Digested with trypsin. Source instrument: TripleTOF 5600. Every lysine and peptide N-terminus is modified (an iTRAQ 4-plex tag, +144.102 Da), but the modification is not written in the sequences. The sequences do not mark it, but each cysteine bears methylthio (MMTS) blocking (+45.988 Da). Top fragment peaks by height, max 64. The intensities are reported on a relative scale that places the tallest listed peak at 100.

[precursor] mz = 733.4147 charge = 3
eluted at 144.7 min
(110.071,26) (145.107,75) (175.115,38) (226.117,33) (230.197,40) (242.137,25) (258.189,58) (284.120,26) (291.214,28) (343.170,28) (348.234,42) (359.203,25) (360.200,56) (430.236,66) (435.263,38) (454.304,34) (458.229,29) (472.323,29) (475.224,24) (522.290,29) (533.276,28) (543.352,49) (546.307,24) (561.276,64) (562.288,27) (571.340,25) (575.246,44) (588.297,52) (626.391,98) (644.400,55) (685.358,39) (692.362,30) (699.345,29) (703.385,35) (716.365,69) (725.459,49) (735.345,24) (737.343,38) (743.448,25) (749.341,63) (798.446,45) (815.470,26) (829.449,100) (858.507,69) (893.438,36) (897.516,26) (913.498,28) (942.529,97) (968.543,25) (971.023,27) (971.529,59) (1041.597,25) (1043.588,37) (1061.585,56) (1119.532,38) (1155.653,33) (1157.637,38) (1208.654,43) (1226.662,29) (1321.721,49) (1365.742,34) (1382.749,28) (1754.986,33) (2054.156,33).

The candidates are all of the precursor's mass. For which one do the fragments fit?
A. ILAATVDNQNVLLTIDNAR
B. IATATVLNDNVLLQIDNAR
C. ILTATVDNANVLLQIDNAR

C.

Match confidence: 0.99
Fragment annotation: y3 = 360.200, y4 = 475.224, y6 = 716.365, y7 = 829.449, y8 = 942.529, y9 = 1041.597, y10 = 1155.653, y11 = 1226.662, y18^2+ = 971.023, b1 = 258.189, b3 = 472.323, b4 = 543.352, b5 = 644.400, b7 = 858.507, b9 = 1043.588, b10 = 1157.637, y3-17 = 343.170, y6-17 = 699.345, y11-18 = 1208.654, b5-18 = 626.391, b6-18 = 725.459, a1 = 230.197, internal VLLQ = 454.304, cleaved tag = 145.107, y18^2+ M+1 = 971.529